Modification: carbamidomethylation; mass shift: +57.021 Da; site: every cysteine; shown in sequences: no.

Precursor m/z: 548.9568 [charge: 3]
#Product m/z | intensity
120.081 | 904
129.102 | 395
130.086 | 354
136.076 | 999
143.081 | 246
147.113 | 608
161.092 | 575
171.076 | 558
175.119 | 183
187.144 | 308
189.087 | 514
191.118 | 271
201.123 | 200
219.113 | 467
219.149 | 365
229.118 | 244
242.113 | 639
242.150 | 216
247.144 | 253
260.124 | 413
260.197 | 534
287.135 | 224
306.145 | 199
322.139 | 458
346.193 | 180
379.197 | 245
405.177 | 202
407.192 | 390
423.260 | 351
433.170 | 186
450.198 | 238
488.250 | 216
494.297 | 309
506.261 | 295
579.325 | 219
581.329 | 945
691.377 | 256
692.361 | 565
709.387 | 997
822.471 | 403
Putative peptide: TSAFVESTLQSAYIK (confidence 0.99)
Modified residues: none; Chemical formula: C74H117N17O25; Error: +4.8 ppm; Explained intensity: 92%; Backbone bonds with an ion: 11 of 14; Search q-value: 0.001; Organism: Acetivibrio thermocellus; Neutral mass: 1643.849 Da; Termini: one end was not made by the enzyme
Peak annotations: 120.08 imm F; 129.10 y1-H2O; 130.09 y1-NH3; 136.08 imm Y; 147.11 y1; 161.09 a2; 171.08 b2-H2O; 189.09 b2; 191.12 int. AF-CO; 201.12 int. VE-CO; 219.11 int. AF; 219.15 int. FV-CO; 229.12 int. VE; 242.11 b3-H2O; 242.15 int. LQ; 247.14 int. FV; 260.12 b3; 260.20 y2; 287.14 int. QSA; 306.15 int. SAF; 322.14 int. SAY; 346.19 y6-H2O^2; 379.20 a4; 407.19 b4; 423.26 y3; 450.20 int. QSAY; 488.25 b5-H2O; 494.30 y4; 506.26 b5; 581.33 y5; 691.38 y6-H2O; 692.36 y6-NH3; 709.39 y6; 822.47 y7

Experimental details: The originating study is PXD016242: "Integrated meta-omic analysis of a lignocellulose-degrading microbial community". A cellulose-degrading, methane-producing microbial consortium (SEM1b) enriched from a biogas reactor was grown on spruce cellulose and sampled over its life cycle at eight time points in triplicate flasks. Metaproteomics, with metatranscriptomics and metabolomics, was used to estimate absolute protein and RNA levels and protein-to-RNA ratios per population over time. Sample details: organism: SEM1b microbial consortium (Ruminiclostridium thermocellum, Coprothermobacter proteolyticus, Methanothermobacter thermautotrophicus and others); material: cells from culture; medium: spruce cellulose medium; time: 23 h. The protease used was trypsin. Instrument and fragmentation method: Q Exactive, HCD.